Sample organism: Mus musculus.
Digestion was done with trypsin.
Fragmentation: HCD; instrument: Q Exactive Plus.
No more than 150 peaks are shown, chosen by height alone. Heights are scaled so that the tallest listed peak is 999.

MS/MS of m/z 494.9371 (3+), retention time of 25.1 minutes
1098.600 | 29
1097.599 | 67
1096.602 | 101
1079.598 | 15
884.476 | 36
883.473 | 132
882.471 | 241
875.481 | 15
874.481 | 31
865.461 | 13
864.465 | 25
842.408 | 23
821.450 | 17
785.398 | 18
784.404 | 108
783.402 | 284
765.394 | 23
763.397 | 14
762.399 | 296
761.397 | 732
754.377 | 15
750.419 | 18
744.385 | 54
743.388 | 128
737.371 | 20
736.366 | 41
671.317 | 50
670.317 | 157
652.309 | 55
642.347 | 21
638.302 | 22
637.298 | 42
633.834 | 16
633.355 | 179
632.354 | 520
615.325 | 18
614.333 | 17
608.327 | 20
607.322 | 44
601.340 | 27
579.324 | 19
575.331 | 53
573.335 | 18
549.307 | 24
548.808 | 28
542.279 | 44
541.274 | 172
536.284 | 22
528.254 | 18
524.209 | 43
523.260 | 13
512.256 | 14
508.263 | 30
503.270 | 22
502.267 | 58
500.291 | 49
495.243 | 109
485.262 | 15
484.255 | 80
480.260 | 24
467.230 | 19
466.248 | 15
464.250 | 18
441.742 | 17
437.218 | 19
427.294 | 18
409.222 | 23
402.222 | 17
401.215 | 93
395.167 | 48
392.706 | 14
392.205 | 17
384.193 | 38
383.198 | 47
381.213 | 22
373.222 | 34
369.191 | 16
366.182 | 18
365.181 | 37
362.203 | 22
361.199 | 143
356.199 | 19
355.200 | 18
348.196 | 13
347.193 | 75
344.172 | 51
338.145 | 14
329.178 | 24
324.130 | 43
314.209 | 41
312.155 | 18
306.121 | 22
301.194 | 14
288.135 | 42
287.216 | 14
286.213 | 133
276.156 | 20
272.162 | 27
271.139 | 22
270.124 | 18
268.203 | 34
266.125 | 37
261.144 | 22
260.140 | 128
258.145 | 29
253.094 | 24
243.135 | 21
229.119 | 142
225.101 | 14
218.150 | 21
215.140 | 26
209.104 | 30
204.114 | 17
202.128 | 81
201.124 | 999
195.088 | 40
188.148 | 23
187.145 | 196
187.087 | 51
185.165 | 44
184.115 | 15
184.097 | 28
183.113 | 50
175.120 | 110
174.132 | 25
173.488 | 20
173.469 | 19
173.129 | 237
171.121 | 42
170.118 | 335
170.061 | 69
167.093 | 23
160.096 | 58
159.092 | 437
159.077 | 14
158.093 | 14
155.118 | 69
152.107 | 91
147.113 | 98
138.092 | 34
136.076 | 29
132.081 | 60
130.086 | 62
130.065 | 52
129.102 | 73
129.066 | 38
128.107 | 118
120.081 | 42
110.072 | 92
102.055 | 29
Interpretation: VTWK(+86.04)VLEGHAEK
ID confidence: 90%
Alternatives: none close
Modified residues: hydroxyisobutyrylation on K4
Calculated monoisotopic mass: 1481.7878 Da
Share of listed intensity explained: 50%
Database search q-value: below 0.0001
Source protein: Lupus La protein homolog (Ssb, P32067)
Protein positions: 300-311
Species: Mus musculus
What each peak is:
102.06: immonium E
110.07: immonium H
129.10: y1-H2O
130.09: y1-NH3
147.11: y1
159.09: immonium W
160.10: immonium W 13C
167.09: int GH-CO
173.13: a2
174.13: a2 13C
183.11: b2-H2O
184.12: b2-H2O 13C
195.09: int GH
201.12: b2
202.13: b2 13C
209.10: int HA
215.14: int LE-CO
243.14: int LE
258.15: y2-H2O
260.14: int TW-CO
261.14: int TW-CO 13C
266.13: int GHA
270.12: int TW-H2O
271.14: y5(2+)
276.16: y2
286.21: int K(+86.04)V-CO
287.22: int K(+86.04)V-CO 13C
288.14: int TW
306.12: int EGH-H2O
314.21: int K(+86.04)V
324.13: int EGH
338.15: int HAE
347.19: y3
348.20: y3 13C
369.19: b3-H2O
383.20: y7-H2O(2+)
392.21: y7(2+)
392.71: y7(2+) 13C
395.17: int EGHA
427.29: int K(+86.04)VL
437.22: int LEGH
441.74: y8(2+)
467.23: y4-NH3
484.26: y4
485.26: y4 13C
500.29: int WK(+86.04)V
502.27: int TWK(+86.04)
503.27: int TWK(+86.04) 13C
523.26: y5-H2O
541.27: y5
542.28: y5 13C
548.81: y9(2+)
549.31: y9(2+) 13C
601.34: b4
652.31: y6-H2O
670.32: y6
671.32: y6 13C
765.39: y7-H2O
783.40: y7
784.40: y7 13C
864.47: y8-H2O
882.47: y8
883.47: y8 13C
884.48: y8 13C2
1096.60: y9
1097.60: y9 13C
1098.60: y9 13C2